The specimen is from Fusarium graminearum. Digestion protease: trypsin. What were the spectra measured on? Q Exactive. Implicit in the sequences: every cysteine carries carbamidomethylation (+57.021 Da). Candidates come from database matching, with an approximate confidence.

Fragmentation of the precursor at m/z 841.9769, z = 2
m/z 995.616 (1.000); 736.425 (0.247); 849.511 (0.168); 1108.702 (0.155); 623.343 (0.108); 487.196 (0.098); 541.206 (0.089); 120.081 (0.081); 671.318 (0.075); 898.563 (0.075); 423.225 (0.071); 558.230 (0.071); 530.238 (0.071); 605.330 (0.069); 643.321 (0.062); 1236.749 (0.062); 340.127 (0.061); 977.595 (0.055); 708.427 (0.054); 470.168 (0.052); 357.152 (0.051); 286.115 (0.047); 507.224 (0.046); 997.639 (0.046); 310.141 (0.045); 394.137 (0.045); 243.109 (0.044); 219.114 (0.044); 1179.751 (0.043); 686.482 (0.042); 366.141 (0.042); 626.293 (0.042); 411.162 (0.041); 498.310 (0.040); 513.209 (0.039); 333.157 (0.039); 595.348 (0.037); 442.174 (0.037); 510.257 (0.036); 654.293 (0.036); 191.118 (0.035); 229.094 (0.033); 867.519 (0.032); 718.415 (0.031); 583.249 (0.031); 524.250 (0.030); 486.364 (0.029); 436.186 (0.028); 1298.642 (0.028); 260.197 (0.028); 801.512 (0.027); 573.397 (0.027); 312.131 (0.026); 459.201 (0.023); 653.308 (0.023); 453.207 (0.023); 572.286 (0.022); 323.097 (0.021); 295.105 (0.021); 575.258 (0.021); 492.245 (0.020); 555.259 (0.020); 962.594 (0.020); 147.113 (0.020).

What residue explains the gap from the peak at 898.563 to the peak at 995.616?
The peaks are 97.053 apart, matching proline (P) with residue mass 97.053.

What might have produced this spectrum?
{"FANNGALPPDLSLIIK": "very strong"}

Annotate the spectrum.
Imm-F 120.08, y1 147.11, a2 191.12, b2 219.11, NN internal 229.09, NGA internal 243.11, y2 260.20, NNG internal 286.12, PPD internal 310.14, b3 333.16, ANNG internal 357.15, LPPD internal 423.23, y4 486.36, b5-NH3 487.20, y9++ 498.31, PPDLS internal 510.26, b6-NH3 558.23, y5 573.40, b6 575.26, PPDLSL internal 623.34, b7-NH3 671.32, y6 686.48, y7 801.51, y8 898.56, y9-H2O 977.60, y9 995.62, y10 1108.70, y12 1236.75

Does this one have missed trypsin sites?
No.

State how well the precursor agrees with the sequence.
We calculate m/z 841.9774, so the error is -0.6 ppm.

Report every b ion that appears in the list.
b2, b3 and b6.

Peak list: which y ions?
y1, y2, y4, y5, y6, y7, y8, y9, y10 and y12.